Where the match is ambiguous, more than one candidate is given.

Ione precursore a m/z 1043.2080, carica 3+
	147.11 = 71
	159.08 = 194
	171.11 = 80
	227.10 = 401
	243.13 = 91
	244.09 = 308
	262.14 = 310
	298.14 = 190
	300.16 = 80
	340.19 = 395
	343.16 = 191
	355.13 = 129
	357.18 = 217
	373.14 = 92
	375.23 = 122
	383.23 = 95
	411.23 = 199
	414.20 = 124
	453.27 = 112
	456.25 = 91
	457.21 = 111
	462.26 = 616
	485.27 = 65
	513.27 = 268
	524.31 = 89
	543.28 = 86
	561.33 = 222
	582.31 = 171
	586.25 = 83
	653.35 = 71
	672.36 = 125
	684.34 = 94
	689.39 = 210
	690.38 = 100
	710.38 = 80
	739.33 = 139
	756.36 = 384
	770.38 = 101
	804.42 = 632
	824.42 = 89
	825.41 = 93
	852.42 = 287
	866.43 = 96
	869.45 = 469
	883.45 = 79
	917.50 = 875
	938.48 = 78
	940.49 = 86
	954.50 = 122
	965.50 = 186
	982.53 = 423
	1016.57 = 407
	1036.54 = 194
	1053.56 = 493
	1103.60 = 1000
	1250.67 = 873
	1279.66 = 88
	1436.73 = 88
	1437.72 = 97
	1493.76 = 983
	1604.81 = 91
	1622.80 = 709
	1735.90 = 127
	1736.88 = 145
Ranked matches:
* AVENVNEIIAPEIIEGE(cam)FSVLDQVSIDK (good)
Modified residues: carbamidomethylation on E17
Error: +1.6 ppm
Backbone bonds with an ion: 24 of 27
Ions assigned:
ion	m/z
y10	1103.60
y13	1493.76
y8	917.50
y11	1250.67
y14	1622.80
y7	804.42
y4	462.26
b10	1053.56
b8	869.45
b9	982.53
y9	1016.57
int PE	227.10
int PEI	340.19
b7	756.36
y2	262.14
int EN	244.09
b8-NH3	852.42
b5	513.27
y5	561.33
int NEI	357.18
y6	689.39
int IAPE	411.23
b10-NH3	1036.54
int VEN	343.16
int APE	298.14
b9-NH3	965.50
int PEIIE	582.31
b7-NH3	739.33
int EGE(cam)-H2O	355.13
y15	1735.90
y6-NH3	672.36
b4	414.20
y3	375.23
int PEII	453.27
int ENVN	457.21
int EGE(cam)	373.14
int VNEI	456.25
y14-H2O	1604.81
int EI	243.13
y12	1436.73
b12	1279.66
b2	171.11
b3	300.16
y1	147.11
a5	485.27

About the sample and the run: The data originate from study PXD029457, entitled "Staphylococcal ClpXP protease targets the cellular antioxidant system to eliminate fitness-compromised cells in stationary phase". The biological source of the sample is Staphylococcus aureus. Enzymatic digestion was performed using trypsin. Mass spectrometer: Orbitrap Fusion Lumos.